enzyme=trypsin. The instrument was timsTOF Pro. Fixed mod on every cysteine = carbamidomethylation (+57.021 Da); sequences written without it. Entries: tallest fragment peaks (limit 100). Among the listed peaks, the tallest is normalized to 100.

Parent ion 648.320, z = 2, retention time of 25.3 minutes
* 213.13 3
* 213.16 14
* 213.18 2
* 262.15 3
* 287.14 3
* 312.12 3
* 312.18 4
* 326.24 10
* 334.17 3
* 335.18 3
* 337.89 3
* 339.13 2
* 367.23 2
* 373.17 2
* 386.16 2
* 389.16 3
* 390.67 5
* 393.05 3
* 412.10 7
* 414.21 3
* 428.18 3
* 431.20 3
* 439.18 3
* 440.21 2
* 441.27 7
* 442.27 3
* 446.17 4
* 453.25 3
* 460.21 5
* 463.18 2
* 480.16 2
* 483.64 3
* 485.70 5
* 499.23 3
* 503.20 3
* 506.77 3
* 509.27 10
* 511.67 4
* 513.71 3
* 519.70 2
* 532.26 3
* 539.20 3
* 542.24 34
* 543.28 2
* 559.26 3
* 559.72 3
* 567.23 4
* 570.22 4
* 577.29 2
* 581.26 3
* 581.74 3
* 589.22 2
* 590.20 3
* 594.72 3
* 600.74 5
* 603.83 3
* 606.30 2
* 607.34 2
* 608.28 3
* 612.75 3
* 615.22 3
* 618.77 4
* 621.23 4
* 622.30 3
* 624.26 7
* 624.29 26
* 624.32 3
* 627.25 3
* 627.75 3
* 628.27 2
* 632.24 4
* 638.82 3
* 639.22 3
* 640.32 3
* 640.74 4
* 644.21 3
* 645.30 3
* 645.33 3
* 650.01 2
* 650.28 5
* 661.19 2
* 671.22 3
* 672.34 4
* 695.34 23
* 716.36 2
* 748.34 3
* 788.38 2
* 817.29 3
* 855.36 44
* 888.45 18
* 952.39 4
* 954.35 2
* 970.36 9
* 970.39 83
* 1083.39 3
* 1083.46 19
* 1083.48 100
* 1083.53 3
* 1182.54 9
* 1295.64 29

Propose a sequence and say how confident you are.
{"IVIDCAN(deam)GAAYK": "very strong, 99%"}

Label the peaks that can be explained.
509.27 y5 | 624.29 y6 | 695.34 y7 | 855.36 y8 | 428.18 y8^2 | 970.39 y9 | 485.70 y9^2 | 1083.48 y10 | 542.24 y10^2 | 1182.54 y11 | 213.16 b2 | 326.24 b3 | 441.27 b4 | 672.34 b6 | 952.39 y9-18

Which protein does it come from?
Phosphoglucosamine mutase (glmM, B8GXK7), residues 181 to 192.

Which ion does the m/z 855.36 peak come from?
m/z 855.36: y8, the last 8 residues (CANGAAYK), charge 1+.

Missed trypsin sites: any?
Missed sites: 0.